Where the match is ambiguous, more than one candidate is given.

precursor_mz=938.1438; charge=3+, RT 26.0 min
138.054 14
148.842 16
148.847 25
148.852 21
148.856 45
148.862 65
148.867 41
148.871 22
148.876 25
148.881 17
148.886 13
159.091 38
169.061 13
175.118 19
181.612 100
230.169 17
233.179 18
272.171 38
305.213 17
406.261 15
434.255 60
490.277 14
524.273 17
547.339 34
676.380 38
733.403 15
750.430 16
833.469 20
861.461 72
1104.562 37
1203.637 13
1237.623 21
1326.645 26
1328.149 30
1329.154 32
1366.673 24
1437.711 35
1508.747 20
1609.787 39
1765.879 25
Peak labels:
| m/z | ion |
|---|---|
| 175.12 | y1 |
| 490.28 | y5++ |
| 1237.62 | y7 |
| 1366.67 | y8 |
| 1437.71 | y9 |
| 1508.75 | y10 |
| 1609.79 | y11 |
| 1765.88 | y13 |
| 434.26 | b1 |
| 547.34 | b2 |
| 676.38 | b3 |
| 733.40 | b4 |
| 861.46 | b5 |
| 1104.56 | b7 |
| 1203.64 | b8 |
| 406.26 | a1 |
| 833.47 | a5 |
| 159.09 | imm(W) |
| 305.21 | intact tag |
Putative peptide: (+304.21)-EIEGQWGVTAAEEEEENK(+304.21)R 99%
Molecular formula: C108[13C]14H192N28[15N]4O43 | Calculated mass: 2811.4172 Da | Precursor mass error: -2.7 ppm | Share of listed intensity explained: 48% | From protein: Gamma-tubulin complex component 3 (TUBGCP3, Q96CW5) | Protein positions: 814-832 | Species: Homo sapiens | Observed mass: 2811.410 Da | Order not shown by the fragments: E15-K18

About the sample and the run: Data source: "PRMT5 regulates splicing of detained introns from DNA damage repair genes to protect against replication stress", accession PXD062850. Taxonomy: Homo sapiens. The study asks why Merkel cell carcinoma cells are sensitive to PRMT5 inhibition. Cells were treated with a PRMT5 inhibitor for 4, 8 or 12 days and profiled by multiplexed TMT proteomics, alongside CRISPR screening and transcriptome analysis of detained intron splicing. Recorded for this sample: material: Merkel cell carcinoma cells. The proteins were cleaved with trypsin. MS instrument: Orbitrap Eclipse | fragmentation: HCD.